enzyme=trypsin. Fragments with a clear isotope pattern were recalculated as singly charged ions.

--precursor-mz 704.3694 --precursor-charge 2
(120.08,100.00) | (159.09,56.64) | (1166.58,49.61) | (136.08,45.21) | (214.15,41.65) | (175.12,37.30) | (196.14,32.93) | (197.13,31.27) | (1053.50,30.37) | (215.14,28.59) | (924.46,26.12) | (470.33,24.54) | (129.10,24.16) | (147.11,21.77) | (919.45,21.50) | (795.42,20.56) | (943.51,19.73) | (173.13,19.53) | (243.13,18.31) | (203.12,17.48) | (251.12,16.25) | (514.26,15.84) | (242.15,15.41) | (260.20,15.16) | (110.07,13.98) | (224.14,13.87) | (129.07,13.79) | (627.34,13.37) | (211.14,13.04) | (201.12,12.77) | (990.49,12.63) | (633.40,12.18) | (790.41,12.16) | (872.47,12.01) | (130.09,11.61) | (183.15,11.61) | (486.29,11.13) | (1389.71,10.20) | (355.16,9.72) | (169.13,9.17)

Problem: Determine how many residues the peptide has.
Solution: 11 residues long.

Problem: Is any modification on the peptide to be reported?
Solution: Modifications to report: none.

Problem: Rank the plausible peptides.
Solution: QILEEMQTLFR
Match confidence: firm

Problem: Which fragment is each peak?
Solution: y1+ = 175.12; y6+ = 795.42; y7+ = 924.46; y8+ = 1053.50; y9+ = 1166.58; b2+ = 242.15; b2-H2O+ = 224.14; a2+ = 214.15; Imm-F = 120.08

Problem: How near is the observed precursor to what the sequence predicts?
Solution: The calculated m/z is 704.3687, so the error is +1.0 ppm.

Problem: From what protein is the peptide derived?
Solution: DNA replication complex GINS protein PSF1 (LOC118265293, A0A2H1VK42, Spodoptera frugiperda), residues 30 to 40.